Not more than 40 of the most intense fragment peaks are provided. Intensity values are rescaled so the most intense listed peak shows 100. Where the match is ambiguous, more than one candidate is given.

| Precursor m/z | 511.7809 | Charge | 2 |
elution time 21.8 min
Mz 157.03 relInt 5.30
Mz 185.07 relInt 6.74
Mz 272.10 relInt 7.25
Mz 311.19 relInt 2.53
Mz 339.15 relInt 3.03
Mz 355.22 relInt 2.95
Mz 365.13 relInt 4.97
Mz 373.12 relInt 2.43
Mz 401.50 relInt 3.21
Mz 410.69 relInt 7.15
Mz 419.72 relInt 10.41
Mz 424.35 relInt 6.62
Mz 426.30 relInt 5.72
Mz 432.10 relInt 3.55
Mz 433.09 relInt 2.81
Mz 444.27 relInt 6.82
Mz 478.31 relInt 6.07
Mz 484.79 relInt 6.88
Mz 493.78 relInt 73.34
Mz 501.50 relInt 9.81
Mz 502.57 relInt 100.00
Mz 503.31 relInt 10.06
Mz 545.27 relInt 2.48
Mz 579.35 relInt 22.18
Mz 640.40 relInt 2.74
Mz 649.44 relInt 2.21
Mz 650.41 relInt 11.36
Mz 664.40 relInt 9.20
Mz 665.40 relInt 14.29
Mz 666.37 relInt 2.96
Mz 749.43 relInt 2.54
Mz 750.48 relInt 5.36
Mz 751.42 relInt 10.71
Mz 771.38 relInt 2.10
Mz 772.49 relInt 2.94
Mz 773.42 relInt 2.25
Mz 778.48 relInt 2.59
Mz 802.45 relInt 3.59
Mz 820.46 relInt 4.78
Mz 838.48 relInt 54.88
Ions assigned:
  365.13 y3+ +M[+15.9949]AK
  478.31 y4+ +I
  579.35 y5+ +T
  650.41 y6+ +A
  751.42 y7+ +T
  838.48 y8+ +S
  419.72 y8++
  185.07 b2+ +AI
  272.10 b3+ +S
  373.12 b4+ +T
  444.27 b5+ +A
  545.27 b6+ +T
  820.46 y8-H2O+
  355.22 b4-H2O+
  426.30 b5-H2O+
  640.40 b7-H2O+
  502.57 precursor-H2O++
Call: AISTATIM[+15.9949]AK
Confidence in the match: confident
PTMs: oxidation on M8
Elemental formula: C43H79N11O15S
Error: -0.5 ppm
Precursor neutral mass: 1021.547 Da

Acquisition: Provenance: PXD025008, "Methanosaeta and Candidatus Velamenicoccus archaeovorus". The peptides come from proteins digested with trypsin. Tandem mass spectra were obtained on LTQ Orbitrap Velos by means of CID fragmentation. The fragment scans are low resolution (about ±0.5 m/z).